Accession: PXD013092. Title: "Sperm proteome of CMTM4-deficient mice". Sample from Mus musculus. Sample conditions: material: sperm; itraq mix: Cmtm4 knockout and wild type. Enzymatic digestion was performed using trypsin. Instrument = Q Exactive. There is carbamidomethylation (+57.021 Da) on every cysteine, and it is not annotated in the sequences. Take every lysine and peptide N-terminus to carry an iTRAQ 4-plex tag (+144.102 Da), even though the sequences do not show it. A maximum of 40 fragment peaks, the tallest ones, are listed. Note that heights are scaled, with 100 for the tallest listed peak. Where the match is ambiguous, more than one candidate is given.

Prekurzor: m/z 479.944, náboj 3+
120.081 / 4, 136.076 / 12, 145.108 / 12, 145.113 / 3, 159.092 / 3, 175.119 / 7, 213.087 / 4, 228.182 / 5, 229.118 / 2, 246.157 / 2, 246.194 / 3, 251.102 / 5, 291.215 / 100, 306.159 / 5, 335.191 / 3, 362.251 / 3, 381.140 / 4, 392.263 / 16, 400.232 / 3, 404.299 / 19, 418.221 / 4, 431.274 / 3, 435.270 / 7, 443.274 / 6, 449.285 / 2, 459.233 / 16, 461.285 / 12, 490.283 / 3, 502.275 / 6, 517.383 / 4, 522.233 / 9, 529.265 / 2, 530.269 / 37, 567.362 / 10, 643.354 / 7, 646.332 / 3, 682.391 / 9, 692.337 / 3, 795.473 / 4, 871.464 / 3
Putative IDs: {"EANAIIDYLK": "99%"}
Modified residues: only the fixed ones
Matched intensity: 66%
Backbone bonds with an ion: 7 of 9
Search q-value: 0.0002
From protein: Ciliary-associated calcium-binding coiled-coil protein 1 (Cabcoco1, Q8CDT7)
Taxon: Mus musculus
Observed mass: 1436.810 Da
Residues whose order the peaks leave open: E1-N3
Fragment assignments: 291.215 (y1), 530.269 (b4), 404.299 (y2), 459.233 (b3), 136.076 (imm(Y)), 145.108 (tag ion), 567.362 (y3), 682.391 (y4), 643.354 (b5), 502.275 (a4), 795.473 (y5), 871.464 (b7), 246.157 (a1), 229.118 (int(ID))